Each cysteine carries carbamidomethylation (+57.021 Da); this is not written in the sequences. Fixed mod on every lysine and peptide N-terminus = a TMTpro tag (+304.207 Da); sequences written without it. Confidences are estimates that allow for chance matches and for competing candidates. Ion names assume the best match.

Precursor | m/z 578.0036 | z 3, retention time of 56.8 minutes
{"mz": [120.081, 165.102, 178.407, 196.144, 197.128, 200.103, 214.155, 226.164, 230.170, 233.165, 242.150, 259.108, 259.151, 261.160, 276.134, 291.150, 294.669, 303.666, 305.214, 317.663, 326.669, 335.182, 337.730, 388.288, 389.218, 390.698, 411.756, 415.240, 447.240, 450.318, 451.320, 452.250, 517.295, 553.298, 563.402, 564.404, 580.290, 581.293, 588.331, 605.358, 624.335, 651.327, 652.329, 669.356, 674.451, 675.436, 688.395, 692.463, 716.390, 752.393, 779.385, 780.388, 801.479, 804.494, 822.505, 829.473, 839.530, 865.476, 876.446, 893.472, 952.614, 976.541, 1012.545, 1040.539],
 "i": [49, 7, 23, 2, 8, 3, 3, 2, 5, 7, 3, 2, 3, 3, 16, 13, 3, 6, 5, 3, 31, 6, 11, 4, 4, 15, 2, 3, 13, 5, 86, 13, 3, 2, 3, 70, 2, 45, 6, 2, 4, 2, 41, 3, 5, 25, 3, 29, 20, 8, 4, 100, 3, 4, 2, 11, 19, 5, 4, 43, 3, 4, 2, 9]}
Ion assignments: y1+ 451.320, y1++ 226.164, y2+ 564.404, y3+ 692.463, y4+ 839.530, y5+ 952.614, b1+ 452.250, b2+ 581.293, b3+ 652.329, b4+ 780.388, b5+ 893.472, b6+ 1040.539, y3-H2O+ 674.451, y3-NH3+ 675.436, y4-NH3+ 822.505, y4-NH3++ 411.756, b2-CH4SO+ 517.295, b3-CH4SO+ 588.331, b4-CH4SO+ 716.390, b5-CH4SO+ 829.473, b5-NH3+ 876.446, b6-CH4SO+ 976.541, a2+ 553.298, a3+ 624.335, a4+ 752.393, a5+ 865.476, a6+ 1012.545, internal AQ 200.103, internal QL-CO 214.155, internal LF-CO 233.165, internal QL 242.150, internal LF 261.160, internal FQ 276.134, internal QLF 389.218, imm. F 120.081, cleaved tag 305.214
Top hit: M(ox)EAQLFQLK
Chance of being right: 0.99
Modified residues: oxidation on M1
Molecular formula: C66[13C]14H132N14[15N]4O21S
Theoretical neutral mass: 1730.9886 Da
Explained intensity: 78%
Backbone bonds with an ion: 8 of 8
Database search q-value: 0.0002
Source protein: GRIP and coiled-coil domain-containing protein 2 (GCC2, Q8IWJ2)
Residues: 1468-1476
Protein's organism: Homo sapiens

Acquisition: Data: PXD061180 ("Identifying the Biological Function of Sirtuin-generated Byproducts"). The origin of the sample is Homo sapiens. Recorded for this sample: strain: HCT116; material: cell lysate; extract: soluble fraction after 48-58 °C heat gradient; multiplexed treatments: water control, O-acetyl-ADP-ribose, ADP-ribose, nicotinamide, NAD, AMP (1 mM each). Peptides were produced with trypsin as the protease. Fragment spectra were generated by HCD and measured on Orbitrap Fusion Lumos.